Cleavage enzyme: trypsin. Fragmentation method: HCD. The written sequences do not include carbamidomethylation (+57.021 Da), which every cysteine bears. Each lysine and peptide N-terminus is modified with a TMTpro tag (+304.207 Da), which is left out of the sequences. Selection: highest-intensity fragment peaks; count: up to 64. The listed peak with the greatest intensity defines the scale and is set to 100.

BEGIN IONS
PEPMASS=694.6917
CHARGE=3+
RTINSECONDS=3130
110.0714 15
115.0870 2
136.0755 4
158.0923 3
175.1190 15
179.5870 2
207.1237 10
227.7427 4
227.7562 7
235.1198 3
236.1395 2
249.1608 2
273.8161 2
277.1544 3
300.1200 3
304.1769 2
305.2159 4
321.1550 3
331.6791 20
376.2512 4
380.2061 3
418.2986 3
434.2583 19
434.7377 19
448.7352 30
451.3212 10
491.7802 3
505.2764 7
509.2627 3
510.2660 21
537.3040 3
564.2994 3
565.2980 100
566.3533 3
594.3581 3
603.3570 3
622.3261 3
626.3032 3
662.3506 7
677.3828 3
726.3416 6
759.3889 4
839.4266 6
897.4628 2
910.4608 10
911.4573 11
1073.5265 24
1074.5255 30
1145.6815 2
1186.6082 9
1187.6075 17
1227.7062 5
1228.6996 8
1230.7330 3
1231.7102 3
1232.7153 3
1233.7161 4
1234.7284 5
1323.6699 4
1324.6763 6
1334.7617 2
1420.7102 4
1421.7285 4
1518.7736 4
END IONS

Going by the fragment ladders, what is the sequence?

The 3+ precursor ion, m/z 694.6917, has neutral mass 2081.053 Da.

y ladder, read from the C-terminal end, beginning with water plus a proton (19.018):
y1 175.1190: +156.1012 = R
y ion 510.2660: +335.1470 = an open gap
y ion 726.3416: +216.0756 = tentatively D + T, or E + S, order unknown
y ion 839.4266: +113.0850 = L/I
y ion 910.4608: +71.0342 = A
y ion 1073.5265: +163.0657 = Y
y ion 1186.6082: +113.0817 = L/I
y ion 1323.6699: +137.0617 = H
y ion 1420.7102: +97.0403 = P
Subtracting the last y ion from MH+: 661.35 = an open gap

b fragments, read from the N-terminus, starting with one proton (1.007):
b1 434.2583: +433.2510 = E with the terminal +304.21
b2 565.2980: +131.0397 = M
b3 662.3506: +97.0526 = P

Together the steps give EMPPHLYAL<216.0756><335.1470>R, with each open stretch written as its mass. Mass does not tell L from I, so L stands for either.

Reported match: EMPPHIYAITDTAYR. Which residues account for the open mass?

TD weighs 216.075, for the gap of 216.0756.
TAY weighs 335.148, for the gap of 335.1470.
Calculated mass 2081.058 Da; observed 2081.053 Da.

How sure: 0.99
Ion assignments:
110.0714: imm H
136.0755: imm Y
158.0923: y1-NH3
175.1190: y1
207.1237: int(PH-CO)
235.1198: int(PH)
249.1608: int(IY-CO)
277.1544: int(IY)
305.2159: whole tag
321.1550: y2-NH3
434.2583: b1
448.7352: b5++
505.2764: b6++
510.2660: y4
537.3040: a2
565.2980: b2
622.3261: b8++
662.3506: b3
726.3416: y6
839.4266: y7
910.4608: y8
911.4573: y8 M+1
1073.5265: y9
1074.5255: y9 M+1
1186.6082: y10
1323.6699: y11
1324.6763: y11 M+1
1420.7102: y12